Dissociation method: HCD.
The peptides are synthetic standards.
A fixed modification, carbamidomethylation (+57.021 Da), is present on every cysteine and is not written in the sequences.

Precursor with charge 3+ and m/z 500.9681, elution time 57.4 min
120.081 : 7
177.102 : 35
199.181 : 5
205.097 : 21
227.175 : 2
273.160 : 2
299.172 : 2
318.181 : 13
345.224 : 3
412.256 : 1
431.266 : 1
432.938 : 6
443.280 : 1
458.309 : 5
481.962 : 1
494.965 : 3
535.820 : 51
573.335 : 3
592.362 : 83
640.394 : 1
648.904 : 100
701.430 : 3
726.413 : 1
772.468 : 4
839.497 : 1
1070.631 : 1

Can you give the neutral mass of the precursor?
1499.882 Da [(m/z − 1.00728) × 3].

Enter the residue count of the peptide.
14 residues long.

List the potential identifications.
1. GFLIANLAKDLGLR, 99%

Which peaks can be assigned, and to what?
y12(2+) (648.904) | y11(2+) (592.362) | y10(2+) (535.820) | a2 (177.102) | b2 (205.097) | b3 (318.181) | imm(F) (120.081) | y12(3+) (432.938) | y4 (458.309) | internal-LI-28 (199.181) | y7 (772.468) | precursor-18(3+) (494.965) | y5 (573.335) | y3 (345.224) | y6 (701.430) | internal-LI (227.175) | internal-IAN (299.172) | y8(2+) (443.280) | y12-17(2+) (640.394) | y10 (1070.631) | y13(3+) (481.962) | internal-LIAN (412.256) | b4 (431.266)